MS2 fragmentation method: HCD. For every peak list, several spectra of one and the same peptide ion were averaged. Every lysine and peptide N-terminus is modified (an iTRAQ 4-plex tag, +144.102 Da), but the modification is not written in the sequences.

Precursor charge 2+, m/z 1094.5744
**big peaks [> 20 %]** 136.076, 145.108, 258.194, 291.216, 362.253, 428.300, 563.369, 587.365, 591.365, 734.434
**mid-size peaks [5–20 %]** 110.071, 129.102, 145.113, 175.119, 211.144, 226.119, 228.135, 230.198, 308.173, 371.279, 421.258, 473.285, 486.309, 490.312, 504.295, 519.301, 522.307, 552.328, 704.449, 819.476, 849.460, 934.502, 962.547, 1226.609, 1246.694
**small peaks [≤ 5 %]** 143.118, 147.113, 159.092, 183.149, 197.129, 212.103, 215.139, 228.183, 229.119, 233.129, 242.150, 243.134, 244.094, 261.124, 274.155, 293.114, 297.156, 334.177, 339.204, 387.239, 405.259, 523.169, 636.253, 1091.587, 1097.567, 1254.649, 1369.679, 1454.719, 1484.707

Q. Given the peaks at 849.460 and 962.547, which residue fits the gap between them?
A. Here the gap is 113.087, a match for leucine or isoleucine (L/I) with its residue mass of 113.084.

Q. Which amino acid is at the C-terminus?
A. K, that is, lysine.

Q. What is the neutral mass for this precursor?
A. That works out to 2187.134 Da: (m/z − 1.00728) × 2.

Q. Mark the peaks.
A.
y1 291.216
y2 362.253
y3 490.312
y4 587.365
y5 734.434
y6 849.460
y7 962.547
y8 1091.587
y9 1254.649
y10 1369.679
y11 1484.707
b1 258.194
b2 371.279
b3 428.300
b4 591.365
b5 704.449
b6 819.476
b7 934.502
b8 1097.567
b9 1226.609
b11 1454.719
y3-NH3 473.285
a1 230.198
a4 563.369
internal EI-CO 215.139
internal PQ 226.119
internal ID 229.119
internal EI 243.134
internal YE 293.114
internal PQA 297.156
internal IGY 334.177
internal DDYE 523.169
immonium Y 136.076
whole tag 145.108

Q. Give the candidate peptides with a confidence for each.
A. IIGYIDDYEIDFPQAK
Probability correct: 0.99

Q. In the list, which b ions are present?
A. b1, b2, b3, b4, b5, b6, b7, b8, b9 and b11.